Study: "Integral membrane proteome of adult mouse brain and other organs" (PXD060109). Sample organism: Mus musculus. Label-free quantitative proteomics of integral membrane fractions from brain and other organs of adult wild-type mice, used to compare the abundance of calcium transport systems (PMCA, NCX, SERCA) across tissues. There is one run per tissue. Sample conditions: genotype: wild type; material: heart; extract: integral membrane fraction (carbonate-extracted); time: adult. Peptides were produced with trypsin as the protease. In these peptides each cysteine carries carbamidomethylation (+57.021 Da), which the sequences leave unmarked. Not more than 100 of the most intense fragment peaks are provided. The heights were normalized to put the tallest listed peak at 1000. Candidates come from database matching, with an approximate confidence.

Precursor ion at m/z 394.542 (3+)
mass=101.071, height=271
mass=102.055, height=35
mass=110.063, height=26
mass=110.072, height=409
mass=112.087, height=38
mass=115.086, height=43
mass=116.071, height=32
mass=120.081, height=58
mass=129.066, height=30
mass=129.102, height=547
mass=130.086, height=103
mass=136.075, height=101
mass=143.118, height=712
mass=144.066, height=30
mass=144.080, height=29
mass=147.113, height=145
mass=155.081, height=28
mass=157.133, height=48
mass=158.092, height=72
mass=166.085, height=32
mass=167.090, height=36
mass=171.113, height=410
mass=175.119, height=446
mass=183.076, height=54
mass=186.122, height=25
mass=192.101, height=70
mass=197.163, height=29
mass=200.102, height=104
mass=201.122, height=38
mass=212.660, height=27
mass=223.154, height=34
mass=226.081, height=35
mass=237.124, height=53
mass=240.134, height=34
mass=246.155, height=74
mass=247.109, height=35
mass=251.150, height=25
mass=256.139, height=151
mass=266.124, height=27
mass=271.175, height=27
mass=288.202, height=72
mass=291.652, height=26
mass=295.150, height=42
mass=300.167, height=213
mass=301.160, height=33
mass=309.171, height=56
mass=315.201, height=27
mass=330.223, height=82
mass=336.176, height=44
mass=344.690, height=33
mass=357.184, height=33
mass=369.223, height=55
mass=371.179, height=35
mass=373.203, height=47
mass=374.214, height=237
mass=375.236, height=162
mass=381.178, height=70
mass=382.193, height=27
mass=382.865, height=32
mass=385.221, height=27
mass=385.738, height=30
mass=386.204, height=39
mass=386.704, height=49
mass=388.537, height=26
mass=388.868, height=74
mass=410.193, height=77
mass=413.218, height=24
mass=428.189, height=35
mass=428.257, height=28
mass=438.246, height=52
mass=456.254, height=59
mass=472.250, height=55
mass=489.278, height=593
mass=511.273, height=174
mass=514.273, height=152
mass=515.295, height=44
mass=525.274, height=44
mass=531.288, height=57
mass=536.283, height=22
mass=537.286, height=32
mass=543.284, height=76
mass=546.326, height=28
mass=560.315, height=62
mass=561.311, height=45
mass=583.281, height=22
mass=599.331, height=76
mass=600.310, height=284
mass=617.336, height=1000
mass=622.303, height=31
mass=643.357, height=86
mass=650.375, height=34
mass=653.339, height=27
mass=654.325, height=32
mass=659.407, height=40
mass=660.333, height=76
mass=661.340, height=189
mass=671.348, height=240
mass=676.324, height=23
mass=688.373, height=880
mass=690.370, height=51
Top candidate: [Formyl]-RALSSQHQAR (45%); alternatively RALS[Formyl]SQHQAR (10%); alternatively other (45%)
The doubt is over which residue is modified.
Neutral mass: 1180.604 Da
Peak labels for the first candidate: y1 at 175.119 | imm. H at 110.072 | imm. Q at 101.071 | b6 at 671.348 | y3 at 374.214 | y4 at 511.273 | b2 at 256.139 | b5 at 543.284 | y2 at 246.155 | precursor-NH3+++ at 388.868 | y1-NH3 at 158.092 | b4 at 456.254 | b3 at 369.223 | b4-H2O at 438.246 | b6++ at 336.176 | a5 at 515.295 | b5-H2O at 525.274 | imm. R-NH3 at 112.087 | y3-NH3 at 357.184 | b6-NH3 at 654.325 | y5-NH3 at 622.303 | a4 at 428.257 | b6-H2O at 653.339 | precursor-H2O+++ at 388.537